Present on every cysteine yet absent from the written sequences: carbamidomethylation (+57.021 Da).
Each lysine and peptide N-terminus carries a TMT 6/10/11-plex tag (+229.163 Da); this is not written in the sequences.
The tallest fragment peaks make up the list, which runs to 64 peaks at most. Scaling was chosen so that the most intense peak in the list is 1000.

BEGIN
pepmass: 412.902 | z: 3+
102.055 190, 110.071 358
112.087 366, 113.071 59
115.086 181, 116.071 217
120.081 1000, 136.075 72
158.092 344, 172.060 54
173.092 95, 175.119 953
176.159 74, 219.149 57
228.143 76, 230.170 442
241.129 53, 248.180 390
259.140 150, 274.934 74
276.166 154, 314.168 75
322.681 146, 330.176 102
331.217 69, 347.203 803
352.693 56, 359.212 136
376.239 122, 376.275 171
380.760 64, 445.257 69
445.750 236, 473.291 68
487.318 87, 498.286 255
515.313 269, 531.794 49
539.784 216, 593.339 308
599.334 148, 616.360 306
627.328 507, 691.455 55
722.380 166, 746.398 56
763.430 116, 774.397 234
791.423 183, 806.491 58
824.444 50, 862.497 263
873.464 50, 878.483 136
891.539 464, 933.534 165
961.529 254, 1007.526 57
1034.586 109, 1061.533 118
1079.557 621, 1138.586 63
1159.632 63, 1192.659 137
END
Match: EREFVATR (very high, 99%)
Modified residues: only the fixed ones; Elemental formula: C51[13C]4H90N15[15N]O16; Monoisotopic mass: 1235.6825 Da; Bond coverage: 7 of 7; Source protein: Uncharacterized protein (NEMVEDRAFT_v1g216943, A7SSV7); Protein positions: 85-92; Protein's organism: Nematostella vectensis; Observed mass: 1235.684 Da; Residues the ladder does not order: none
Assignments: y1 175.119; y2 276.166; y3 347.203; y5 593.339; y6 722.380; y7 878.483; b1 359.212; b2 515.313; b3 2+ 322.681; b4 791.423; b5 2+ 445.750; b6 961.529; b7 2+ 531.794; y1-NH3 158.092; y2-NH3 259.140; y3-NH3 330.176; y6-H2O 2+ 352.693; b2-NH3 498.286; b3-NH3 627.328; b3-NH3 2+ 314.168; b4-NH3 774.397; b5-NH3 873.464; a1 331.217; a2 487.318; a3 616.360; a4 763.430; a6 933.534; int. AT 173.092; imm E 102.055; imm R-NH3 112.087; imm F 120.081; whole tag 230.170

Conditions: Sample source (organism): Nematostella vectensis. Sample details: material: decellularized mesoglea (extracellular matrix). Protein cleavage by trypsin. The instrument was Q Exactive.